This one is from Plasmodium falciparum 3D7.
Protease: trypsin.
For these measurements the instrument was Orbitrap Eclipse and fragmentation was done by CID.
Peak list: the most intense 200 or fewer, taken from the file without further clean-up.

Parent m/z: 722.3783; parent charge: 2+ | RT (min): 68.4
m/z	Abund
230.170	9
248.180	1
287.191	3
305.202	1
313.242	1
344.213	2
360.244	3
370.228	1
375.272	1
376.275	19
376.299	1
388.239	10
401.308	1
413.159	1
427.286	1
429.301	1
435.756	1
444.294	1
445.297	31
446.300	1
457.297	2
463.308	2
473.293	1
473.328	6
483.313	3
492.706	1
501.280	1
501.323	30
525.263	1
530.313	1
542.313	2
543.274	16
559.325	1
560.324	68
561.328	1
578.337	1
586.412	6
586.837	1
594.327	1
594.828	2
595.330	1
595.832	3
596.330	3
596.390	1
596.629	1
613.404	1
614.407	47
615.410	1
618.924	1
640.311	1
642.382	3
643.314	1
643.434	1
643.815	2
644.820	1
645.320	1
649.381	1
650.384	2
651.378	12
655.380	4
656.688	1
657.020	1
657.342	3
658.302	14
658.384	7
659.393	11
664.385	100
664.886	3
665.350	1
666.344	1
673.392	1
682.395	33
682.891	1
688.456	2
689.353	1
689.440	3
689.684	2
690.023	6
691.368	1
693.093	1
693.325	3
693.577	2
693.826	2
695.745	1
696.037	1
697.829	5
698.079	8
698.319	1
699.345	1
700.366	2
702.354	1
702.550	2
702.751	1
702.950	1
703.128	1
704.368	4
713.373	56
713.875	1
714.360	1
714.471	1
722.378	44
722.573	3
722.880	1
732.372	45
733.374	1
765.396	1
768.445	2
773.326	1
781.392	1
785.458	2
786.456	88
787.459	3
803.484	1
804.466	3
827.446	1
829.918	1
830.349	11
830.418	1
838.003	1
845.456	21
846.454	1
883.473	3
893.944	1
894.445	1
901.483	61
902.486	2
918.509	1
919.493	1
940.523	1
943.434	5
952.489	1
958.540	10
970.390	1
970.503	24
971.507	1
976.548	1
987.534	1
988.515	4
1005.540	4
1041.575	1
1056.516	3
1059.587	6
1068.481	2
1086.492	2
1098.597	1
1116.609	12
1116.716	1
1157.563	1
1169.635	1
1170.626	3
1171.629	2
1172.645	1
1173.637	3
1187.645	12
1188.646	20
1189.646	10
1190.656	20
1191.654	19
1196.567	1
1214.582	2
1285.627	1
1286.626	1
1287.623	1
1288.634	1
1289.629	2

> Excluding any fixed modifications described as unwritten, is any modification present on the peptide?
Affirmative: a TMT 6/10/11-plex tag on the N-terminus, phosphorylation on S8 and a TMT 6/10/11-plex tag on K9.

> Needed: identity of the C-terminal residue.
The residue is lysine (K).

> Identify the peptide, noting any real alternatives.
[+229.1629]-GTLIGDDS[+79.9663]K[+229.1629]
ID confidence: secure, 99%

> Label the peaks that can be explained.
230.170 = cleaved tag, 287.191 = b1, 360.244 = a2, 370.228 = b2-H2O, 376.275 = y1, 388.239 = b2, 445.297 = y2-H3PO4, 446.300 = y2-H3PO4 isotope, 473.328 = a3, 483.313 = b3-H2O, 501.323 = b3, 525.263 = y2-H2O, 543.274 = y2, 560.324 = y3-H3PO4, 561.328 = y3-H3PO4 isotope, 586.412 = a4, 614.407 = b4, 615.410 = b4 isotope, 658.302 = y3, 673.392 = parent-H3PO4++, 713.373 = parent-H2O++, 713.875 = parent-H2O++ isotope, 722.378 = parent++, 722.880 = parent++ isotope, 732.372 = y5-H3PO4, 733.374 = y5-H3PO4 isotope, 768.445 = b6-H2O, 773.326 = y4, 786.456 = b6, 787.459 = b6 isotope, 830.349 = y5, 845.456 = y6-H3PO4, 846.454 = y6-H3PO4 isotope, 883.473 = b7-H2O, 901.483 = b7, 902.486 = b7 isotope, 943.434 = y6, 958.540 = y7-H3PO4, 970.503 = b8-H3PO4, 971.507 = b8-H3PO4 isotope, 1056.516 = y7, 1059.587 = y8-H3PO4, 1068.481 = b8, 1157.563 = y8

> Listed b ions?
b1, b2, b3, b4, b6, b7 and b8.

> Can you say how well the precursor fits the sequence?
The calculated m/z is 722.3785, so the error is -0.2 ppm.